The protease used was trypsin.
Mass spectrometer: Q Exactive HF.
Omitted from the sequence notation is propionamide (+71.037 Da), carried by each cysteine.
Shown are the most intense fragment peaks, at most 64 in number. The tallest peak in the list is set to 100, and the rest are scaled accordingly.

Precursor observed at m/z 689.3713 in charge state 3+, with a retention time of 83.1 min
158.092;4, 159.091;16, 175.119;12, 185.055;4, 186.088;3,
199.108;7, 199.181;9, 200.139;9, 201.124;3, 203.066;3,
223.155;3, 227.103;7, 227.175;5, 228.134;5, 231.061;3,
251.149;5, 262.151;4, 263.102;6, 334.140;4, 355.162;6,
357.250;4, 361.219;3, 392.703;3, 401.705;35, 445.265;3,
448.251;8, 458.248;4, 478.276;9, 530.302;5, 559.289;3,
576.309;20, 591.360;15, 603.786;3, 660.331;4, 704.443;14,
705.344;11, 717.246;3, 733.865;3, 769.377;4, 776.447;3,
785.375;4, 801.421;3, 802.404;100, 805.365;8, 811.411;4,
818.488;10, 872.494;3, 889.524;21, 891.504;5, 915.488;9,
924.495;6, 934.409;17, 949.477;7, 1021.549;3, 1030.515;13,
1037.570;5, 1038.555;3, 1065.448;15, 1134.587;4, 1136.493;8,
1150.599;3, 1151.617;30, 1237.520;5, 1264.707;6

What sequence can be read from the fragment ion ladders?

The 3+ precursor ion, m/z 689.3713, has neutral mass 2065.092 Da.

In the y series, reading runs from the C-terminus and begins at water plus a proton (19.018):
y1 175.119: +156.101 = R
y2 262.151: +87.032 = S
y3 361.219: +99.068 = V
y4 448.251: +87.032 = S
y5 576.309: +128.058 = Q
y6 705.344: +129.035 = E
y7 802.404: +97.060 = P
y8 915.488: +113.084 = L/I
y9 1030.515: +115.027 = D
MH+ exceeds the last y ion by 1035.58, corresponding to a gap (residues unknown)

Here is the b series, read from the N-terminus and starting from a proton (1.007):
b2 228.134: +227.127 = tentatively A + R, or L/I + N, or Q + V, order unknown
b4 478.276: +250.142 = tentatively H + L/I, order unknown
b5 591.360: +113.084 = L/I
b6 704.443: +113.083 = L/I
b7 818.488: +114.045 = N
b8 889.524: +71.036 = A
b10 1151.617: +262.093 = tentatively D + F, or M + M, order unknown
b11 1264.707: +113.090 = L/I

b 889.524 plus y 1030.515 differs from the neutral mass plus two protons by 147.07 = F

The steps fix [227.127 Da][250.142 Da]LLNAFDLPEQSVSR, where a mass stands for residues that they leave open. Leu and Ile weigh the same, so both are written L.

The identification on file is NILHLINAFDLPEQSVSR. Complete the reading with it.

The gap of 227.127 is NI, calculated 227.127.
The gap of 250.142 is LH, calculated 250.143.
The whole peptide comes to 2065.096 Da, against 2065.092 measured.

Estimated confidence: 99%
Explained peaks:
158.092  y1-NH3
175.119  y1
186.088  internal-NA
199.108  internal-PE-CO
199.181  internal-IL-CO
200.139  a2
223.155  internal-LH-CO
227.103  internal-PE
227.175  internal-IL
228.134  b2
251.149  internal-LH
262.151  y2
263.102  internal-FD
334.140  internal-AFD
355.162  internal-PEQ
361.219  y3
392.703  y7-H2O^2+
401.705  y7^2+
445.265  b8^2+
448.251  y4
458.248  y8^2+
478.276  b4
576.309  y5
591.360  b5
704.443  b6
705.344  y6
785.375  y7-NH3
801.421  b14-NH3^2+
802.404  y7
818.488  b7
872.494  b8-NH3
889.524  b8
915.488  y8
1030.515  y9
1134.587  b10-NH3
1151.617  b10
1264.707  b11